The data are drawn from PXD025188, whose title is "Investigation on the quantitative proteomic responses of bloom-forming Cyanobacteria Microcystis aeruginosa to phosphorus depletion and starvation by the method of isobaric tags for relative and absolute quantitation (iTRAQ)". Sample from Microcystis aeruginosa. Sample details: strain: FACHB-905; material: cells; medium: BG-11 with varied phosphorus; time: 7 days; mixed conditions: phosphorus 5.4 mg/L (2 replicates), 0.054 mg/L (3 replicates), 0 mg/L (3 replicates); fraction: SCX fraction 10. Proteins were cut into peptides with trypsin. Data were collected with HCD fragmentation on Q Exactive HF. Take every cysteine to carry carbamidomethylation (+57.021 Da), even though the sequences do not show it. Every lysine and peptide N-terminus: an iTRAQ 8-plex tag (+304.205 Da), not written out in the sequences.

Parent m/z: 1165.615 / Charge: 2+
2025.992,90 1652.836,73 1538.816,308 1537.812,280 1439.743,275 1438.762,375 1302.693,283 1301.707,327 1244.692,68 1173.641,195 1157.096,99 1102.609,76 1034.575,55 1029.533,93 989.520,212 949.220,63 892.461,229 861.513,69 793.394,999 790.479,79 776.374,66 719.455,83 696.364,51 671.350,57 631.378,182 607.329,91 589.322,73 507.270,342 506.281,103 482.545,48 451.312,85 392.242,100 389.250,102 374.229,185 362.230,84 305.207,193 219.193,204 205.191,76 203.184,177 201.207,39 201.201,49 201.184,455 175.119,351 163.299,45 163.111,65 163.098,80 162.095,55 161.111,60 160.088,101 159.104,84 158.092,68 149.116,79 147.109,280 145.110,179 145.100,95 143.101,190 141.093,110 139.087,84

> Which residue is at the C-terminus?
Arginine, i.e. R.

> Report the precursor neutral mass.
The neutral mass is 2329.215 Da, from (m/z − 1.00728) × 2.

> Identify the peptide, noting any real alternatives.
SNTADVHGAALGATEIELTR 99%

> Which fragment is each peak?
175.119 (y1) | 389.250 (y3) | 631.378 (y5) | 989.520 (y9) | 1102.609 (y10) | 1173.641 (y11) | 1244.692 (y12) | 1301.707 (y13) | 1438.762 (y14) | 1537.812 (y15) | 1652.836 (y16) | 392.242 (b1) | 506.281 (b2) | 607.329 (b3) | 793.394 (b5) | 892.461 (b6) | 1029.533 (b7) | 671.350 (b11++) | 158.092 (y1-NH3) | 589.322 (b3-H2O) | 776.374 (b5-NH3) | 1157.096 (precursor-NH3++) | 1538.816 (y15 13C)